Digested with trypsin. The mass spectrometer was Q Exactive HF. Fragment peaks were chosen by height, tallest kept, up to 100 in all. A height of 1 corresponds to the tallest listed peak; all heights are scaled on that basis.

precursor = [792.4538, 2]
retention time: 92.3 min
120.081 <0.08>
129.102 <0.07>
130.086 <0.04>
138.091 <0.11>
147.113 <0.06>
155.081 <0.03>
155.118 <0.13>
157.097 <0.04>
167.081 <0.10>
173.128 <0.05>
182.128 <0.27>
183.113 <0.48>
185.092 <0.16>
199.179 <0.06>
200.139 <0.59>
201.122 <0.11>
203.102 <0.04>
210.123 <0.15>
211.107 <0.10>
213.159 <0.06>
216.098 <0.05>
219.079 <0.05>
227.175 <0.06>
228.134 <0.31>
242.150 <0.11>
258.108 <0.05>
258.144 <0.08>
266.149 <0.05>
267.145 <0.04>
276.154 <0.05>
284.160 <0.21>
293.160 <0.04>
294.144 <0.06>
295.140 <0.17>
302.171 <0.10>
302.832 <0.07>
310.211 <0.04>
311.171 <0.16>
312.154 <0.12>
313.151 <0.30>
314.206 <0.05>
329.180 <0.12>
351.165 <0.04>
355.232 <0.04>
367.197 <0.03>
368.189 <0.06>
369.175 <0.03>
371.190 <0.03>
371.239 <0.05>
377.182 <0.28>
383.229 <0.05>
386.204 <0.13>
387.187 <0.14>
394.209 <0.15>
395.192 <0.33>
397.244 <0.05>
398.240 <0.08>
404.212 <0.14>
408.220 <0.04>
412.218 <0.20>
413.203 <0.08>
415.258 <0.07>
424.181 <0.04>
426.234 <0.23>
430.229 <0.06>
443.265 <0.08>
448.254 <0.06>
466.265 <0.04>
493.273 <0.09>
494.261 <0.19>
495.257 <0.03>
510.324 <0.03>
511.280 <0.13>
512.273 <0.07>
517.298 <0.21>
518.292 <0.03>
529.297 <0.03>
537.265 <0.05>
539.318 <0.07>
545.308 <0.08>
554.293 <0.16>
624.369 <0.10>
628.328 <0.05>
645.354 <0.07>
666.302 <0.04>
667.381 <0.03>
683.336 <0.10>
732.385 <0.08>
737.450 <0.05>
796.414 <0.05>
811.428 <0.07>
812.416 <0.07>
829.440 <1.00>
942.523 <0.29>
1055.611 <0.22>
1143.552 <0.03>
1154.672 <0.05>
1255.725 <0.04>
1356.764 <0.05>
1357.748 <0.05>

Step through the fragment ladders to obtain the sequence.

The precursor has m/z 792.4538 and charge 2+, which gives a neutral mass of 1582.893 Da.

y ladder, read from the C-terminal end, beginning with water plus a proton (19.018):
y1 147.113: +128.095 = K
y2 276.154: +129.041 = E
y3 404.212: +128.058 = Q
y4 517.298: +113.086 = L/I
y5 645.354: +128.056 = Q
y6 732.385: +87.031 = S
y7 829.440: +97.055 = P
y8 942.523: +113.083 = L/I
y9 1055.611: +113.088 = L/I
y10 1154.672: +99.061 = V
y11 1255.725: +101.053 = T
y12 1356.764: +101.039 = T
Last y ion to whole peptide (MH+): 227.14 = a gap (could be A + R, or L/I + N, or Q + V, in either order)

b series (read from the N-terminus; start 1.007, a proton):
b2 228.134: +227.127 = a gap (could be A + R, or L/I + N, or Q + V, in either order)
b3 329.180: +101.046 = T
b4 430.229: +101.049 = T
b5 529.297: +99.068 = V

That gives [227.127 Da]TTVLLPSQLQEK; these steps do not settle the rest. Read L as L or I.

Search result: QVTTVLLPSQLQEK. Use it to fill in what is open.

- QV: calculated 227.127, observed 227.127
Peptide mass: 1582.893 Da (calculated).

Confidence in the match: very strong
Labelled peaks: 129.102 y1-H2O, 130.086 y1-NH3, 147.113 y1, 157.097 int(PS-CO), 167.081 int(PS-H2O), 173.128 int(VT-CO), 183.113 int(VT-H2O), 185.092 int(PS), 199.179 int(LL-CO), 200.139 a2, 201.122 int(VT), 203.102 int(TT), 210.123 b2-H2O, 211.107 b2-NH3, 213.159 int(VL), 216.098 int(SQ), 227.175 int(LL), 228.134 b2, 242.150 int(QL), 258.108 int(QE), 258.144 y2-H2O, 276.154 y2, 284.160 int(VTT-H2O), 295.140 int(PSQ-H2O), 302.171 int(VTT), 311.171 b3-H2O, 312.154 b3-NH3, 313.151 int(PSQ), 314.206 int(TVL), 329.180 b3, 371.190 int(LQE), 386.204 y3-H2O, 387.187 y3-NH3, 404.212 y3, 412.218 b4-H2O, 413.203 b4-NH3, 426.234 int(LPSQ), 430.229 b4, 511.280 b5-H2O, 512.273 b5-NH3, 517.298 y4, 529.297 b5, 554.293 int(PSQLQ), 624.369 b6-H2O, 628.328 y5-NH3, 645.354 y5, 683.336 int(PSQLQE), 732.385 y6, 737.450 b7-H2O, 811.428 y7-H2O, 812.416 y7-NH3, 829.440 y7, 942.523 y8, 1055.611 y9, 1154.672 y10, 1255.725 y11, 1356.764 y12